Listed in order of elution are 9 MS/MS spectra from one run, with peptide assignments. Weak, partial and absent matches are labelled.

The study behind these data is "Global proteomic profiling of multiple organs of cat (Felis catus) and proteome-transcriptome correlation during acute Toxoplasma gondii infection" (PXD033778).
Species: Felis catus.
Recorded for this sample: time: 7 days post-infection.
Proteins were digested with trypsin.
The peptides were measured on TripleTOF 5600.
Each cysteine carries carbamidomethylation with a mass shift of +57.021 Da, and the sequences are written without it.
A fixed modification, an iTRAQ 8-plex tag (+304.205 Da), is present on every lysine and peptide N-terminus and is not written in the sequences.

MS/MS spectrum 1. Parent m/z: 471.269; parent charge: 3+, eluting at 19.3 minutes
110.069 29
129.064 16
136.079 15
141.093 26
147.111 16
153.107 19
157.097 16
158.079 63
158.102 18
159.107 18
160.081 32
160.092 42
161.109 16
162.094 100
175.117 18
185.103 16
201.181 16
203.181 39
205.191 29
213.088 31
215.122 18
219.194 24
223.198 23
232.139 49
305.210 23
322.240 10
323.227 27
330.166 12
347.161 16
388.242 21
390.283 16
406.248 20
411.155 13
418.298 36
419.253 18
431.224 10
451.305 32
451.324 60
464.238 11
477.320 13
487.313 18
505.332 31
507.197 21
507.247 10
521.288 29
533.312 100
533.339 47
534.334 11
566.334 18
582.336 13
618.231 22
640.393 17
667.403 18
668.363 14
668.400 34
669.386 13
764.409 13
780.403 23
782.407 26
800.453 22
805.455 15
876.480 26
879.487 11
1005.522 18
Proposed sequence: LDPDTDK
Match confidence: strong
Annotated peaks:
| m/z | ion |
|---|---|
| 451.32 | y1 |
| 566.33 | y2 |
| 667.40 | y3 |
| 782.41 | y4 |
| 879.49 | y5 |
| 418.30 | b1 |
| 764.41 | y4-H2O |
| 505.33 | a2 |

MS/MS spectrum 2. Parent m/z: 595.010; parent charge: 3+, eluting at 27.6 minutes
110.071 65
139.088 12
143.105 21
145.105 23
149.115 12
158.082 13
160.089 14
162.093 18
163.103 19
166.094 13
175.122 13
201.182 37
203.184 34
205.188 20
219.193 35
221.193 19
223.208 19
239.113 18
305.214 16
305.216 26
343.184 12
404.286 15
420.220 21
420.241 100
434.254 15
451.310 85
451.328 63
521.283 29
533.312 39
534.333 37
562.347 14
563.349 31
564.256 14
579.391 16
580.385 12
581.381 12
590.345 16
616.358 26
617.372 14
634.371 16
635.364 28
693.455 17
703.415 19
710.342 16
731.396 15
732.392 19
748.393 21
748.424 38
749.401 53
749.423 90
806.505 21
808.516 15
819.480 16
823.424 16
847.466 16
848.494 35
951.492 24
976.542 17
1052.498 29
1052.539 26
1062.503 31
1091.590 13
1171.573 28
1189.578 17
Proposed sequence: not identified

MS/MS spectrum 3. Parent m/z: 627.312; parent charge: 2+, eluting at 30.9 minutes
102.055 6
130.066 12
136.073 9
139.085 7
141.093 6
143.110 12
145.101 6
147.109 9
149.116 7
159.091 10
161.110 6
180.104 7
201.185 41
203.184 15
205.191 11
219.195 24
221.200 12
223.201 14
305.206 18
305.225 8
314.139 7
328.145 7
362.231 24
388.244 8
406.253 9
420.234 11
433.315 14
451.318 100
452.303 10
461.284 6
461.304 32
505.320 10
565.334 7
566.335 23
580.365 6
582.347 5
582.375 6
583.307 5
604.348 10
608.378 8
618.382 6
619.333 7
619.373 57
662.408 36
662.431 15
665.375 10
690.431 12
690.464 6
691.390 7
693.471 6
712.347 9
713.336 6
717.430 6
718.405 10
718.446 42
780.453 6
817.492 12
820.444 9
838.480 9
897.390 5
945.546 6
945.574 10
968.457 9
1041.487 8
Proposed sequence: unidentified

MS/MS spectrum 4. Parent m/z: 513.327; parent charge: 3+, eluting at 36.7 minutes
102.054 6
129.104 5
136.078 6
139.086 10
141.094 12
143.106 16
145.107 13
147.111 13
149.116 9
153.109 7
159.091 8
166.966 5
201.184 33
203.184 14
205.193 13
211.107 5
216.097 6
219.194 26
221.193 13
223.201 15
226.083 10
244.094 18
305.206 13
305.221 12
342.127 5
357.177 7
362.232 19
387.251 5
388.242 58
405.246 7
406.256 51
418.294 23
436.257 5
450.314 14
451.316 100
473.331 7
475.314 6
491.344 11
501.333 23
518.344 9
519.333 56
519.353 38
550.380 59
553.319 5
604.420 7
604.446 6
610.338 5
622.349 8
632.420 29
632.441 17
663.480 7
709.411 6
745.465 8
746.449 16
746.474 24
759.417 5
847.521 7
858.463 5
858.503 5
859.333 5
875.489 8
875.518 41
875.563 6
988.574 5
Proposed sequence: none found

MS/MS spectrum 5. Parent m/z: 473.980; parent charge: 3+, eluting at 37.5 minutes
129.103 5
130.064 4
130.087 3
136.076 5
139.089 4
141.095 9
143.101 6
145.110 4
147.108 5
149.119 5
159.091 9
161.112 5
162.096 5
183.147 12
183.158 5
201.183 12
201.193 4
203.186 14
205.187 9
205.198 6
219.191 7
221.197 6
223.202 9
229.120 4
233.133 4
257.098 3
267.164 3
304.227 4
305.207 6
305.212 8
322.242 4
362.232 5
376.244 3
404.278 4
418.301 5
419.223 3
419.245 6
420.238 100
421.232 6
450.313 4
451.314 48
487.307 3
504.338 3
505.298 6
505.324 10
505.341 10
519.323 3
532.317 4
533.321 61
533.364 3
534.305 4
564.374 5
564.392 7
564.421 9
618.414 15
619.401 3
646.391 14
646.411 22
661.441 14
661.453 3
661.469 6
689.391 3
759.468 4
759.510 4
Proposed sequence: DLLLPIK
Match confidence: moderate
Annotated peaks:
| m/z | ion |
|---|---|
| 451.31 | y1 |
| 564.39 | y2 |
| 661.45 | y3 |
| 420.24 | b1 |
| 533.32 | b2 |
| 646.41 | b3 |
| 505.32 | a2 |
| 618.41 | a3 |
| 305.21 | cleaved tag |

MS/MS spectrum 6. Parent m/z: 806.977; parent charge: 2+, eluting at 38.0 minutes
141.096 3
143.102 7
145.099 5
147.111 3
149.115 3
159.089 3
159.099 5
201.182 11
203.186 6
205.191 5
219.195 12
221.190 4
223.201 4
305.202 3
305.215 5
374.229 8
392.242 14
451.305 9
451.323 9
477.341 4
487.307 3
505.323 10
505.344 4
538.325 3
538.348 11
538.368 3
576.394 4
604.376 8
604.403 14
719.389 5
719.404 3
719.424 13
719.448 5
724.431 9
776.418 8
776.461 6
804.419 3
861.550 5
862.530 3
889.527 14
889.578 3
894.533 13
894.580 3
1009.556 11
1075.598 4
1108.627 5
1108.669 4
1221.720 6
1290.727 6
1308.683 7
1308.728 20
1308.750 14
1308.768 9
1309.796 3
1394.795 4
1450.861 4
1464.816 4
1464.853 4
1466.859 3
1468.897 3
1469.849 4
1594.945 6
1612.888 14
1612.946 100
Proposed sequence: SLDREVASK
Match confidence: weak
Annotated peaks:
| m/z | ion |
|---|---|
| 451.32 | y1 |
| 538.35 | y2 |
| 1108.63 | y7 |
| 1221.72 | y8 |
| 392.24 | b1 |
| 505.32 | b2 |
| 776.46 | b4 |
| 1075.60 | b7 |
| 477.34 | a2 |
| 1612.95 | precursor |
| 305.22 | cleaved tag |

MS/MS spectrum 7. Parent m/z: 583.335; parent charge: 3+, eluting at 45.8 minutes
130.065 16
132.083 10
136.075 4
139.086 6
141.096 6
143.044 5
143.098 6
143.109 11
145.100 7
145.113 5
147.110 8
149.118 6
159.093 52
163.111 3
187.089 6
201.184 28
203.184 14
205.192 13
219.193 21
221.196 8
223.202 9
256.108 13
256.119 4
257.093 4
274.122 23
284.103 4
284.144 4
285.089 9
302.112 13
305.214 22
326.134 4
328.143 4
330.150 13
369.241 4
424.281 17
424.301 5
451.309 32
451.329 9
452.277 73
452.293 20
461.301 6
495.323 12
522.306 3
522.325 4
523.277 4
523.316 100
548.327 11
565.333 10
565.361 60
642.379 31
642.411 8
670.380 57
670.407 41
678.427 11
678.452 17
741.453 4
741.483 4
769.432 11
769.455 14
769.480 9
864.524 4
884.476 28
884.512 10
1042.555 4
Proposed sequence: unidentified

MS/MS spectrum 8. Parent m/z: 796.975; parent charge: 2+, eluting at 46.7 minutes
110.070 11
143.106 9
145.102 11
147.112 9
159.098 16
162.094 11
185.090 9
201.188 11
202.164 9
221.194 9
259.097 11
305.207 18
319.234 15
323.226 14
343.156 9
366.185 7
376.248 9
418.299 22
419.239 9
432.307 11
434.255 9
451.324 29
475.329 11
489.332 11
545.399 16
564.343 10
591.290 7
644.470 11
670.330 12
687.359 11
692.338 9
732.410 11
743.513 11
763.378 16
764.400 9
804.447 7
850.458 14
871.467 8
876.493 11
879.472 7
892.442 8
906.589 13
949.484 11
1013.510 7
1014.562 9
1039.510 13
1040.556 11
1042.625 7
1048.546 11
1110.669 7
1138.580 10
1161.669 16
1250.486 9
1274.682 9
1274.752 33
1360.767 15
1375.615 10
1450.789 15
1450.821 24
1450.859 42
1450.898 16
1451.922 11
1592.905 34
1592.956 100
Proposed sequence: none found

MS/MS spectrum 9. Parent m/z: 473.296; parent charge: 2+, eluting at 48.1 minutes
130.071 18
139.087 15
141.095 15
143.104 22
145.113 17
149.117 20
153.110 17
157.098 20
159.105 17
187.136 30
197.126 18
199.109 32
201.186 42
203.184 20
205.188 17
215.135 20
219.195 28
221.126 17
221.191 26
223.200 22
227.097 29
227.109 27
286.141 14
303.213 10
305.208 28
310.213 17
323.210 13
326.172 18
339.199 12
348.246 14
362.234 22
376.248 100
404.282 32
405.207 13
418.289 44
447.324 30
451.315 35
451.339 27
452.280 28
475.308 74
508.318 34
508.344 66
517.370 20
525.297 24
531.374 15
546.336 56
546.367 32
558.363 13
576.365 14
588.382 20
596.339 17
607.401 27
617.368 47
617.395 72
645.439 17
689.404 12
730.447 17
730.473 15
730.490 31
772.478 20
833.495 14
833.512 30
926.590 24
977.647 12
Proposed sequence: unassigned